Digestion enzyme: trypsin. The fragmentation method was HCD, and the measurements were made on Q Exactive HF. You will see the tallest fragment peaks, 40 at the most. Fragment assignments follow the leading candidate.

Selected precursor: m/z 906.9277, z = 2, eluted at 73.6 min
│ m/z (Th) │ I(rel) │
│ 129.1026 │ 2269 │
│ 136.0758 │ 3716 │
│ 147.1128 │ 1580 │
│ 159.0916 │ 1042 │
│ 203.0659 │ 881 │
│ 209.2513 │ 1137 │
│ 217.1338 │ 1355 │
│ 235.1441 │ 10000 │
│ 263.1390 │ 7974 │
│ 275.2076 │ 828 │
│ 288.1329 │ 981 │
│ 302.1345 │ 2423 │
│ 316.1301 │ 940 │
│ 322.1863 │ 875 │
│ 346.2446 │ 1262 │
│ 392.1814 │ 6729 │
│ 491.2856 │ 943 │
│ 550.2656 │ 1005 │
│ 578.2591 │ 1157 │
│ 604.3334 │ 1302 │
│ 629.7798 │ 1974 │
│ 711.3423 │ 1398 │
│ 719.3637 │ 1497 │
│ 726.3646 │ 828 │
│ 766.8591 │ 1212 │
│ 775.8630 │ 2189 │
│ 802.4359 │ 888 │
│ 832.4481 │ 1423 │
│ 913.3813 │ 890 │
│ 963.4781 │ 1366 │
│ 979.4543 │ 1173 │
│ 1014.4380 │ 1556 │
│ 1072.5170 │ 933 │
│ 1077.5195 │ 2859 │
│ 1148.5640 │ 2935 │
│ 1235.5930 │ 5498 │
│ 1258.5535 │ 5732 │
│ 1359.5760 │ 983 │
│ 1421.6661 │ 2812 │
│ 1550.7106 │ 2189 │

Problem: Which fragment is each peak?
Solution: y1 +K 147.11, y2 +K 275.21, y3 +A 346.24, y5 +EE 604.33, y6 +D 719.36, y7 +L 832.45, y8 +M 963.48, y9 +N 1077.52, y10 +A 1148.56, y11 +S 1235.59, y12 +W 1421.67, y12++ 711.34, y13 +E 1550.71, y13++ 775.86, b2 +YV 263.14, b3 +E 392.18, b4 +W 578.26, y1-H2O 129.10, y13-H2O++ 766.86, a2 235.14, a4 550.27, int. EW-CO 288.13, int. EW 316.13, imm Y 136.08, imm W 159.09

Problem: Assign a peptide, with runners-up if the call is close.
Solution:
1. YVEWSANMLDEEAKK	99%

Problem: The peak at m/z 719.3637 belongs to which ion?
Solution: The peak at m/z 719.3637 is assigned to y6, which represents the last 6 residues (DEEAKK), charge 1+.

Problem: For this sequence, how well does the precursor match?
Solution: Theoretical m/z 906.9273; mass error +0.5 ppm.

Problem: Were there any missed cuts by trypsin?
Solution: Missed after K14; count 1.

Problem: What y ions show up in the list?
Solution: y1, y2, y3, y5, y6, y7, y8, y9, y10, y11, y12 and y13.